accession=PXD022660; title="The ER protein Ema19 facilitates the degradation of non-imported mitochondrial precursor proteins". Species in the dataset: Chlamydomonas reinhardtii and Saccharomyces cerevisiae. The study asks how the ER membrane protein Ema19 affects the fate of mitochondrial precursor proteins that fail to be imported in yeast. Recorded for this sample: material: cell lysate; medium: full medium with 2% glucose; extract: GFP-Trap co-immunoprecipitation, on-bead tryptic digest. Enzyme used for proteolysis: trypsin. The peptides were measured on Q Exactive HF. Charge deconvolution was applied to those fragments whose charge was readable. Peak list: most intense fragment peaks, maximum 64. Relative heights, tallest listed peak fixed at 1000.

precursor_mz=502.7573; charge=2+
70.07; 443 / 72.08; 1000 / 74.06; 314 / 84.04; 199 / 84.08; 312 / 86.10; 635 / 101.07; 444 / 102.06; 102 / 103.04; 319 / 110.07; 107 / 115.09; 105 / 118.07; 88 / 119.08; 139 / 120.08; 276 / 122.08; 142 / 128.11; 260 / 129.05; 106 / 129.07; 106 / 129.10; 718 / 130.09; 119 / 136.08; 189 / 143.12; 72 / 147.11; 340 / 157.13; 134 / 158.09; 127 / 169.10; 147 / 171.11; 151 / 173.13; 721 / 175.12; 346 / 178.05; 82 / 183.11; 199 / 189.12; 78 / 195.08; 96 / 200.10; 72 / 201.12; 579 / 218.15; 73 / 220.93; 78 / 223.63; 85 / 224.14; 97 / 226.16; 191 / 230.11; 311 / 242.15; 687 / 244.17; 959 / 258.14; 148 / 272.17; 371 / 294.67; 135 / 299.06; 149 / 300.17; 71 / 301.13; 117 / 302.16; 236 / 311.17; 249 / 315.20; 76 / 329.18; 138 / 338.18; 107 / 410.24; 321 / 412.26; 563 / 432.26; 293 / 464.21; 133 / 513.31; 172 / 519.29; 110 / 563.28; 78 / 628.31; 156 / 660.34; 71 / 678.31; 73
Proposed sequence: unknown
Neutral mass: 1003.500 Da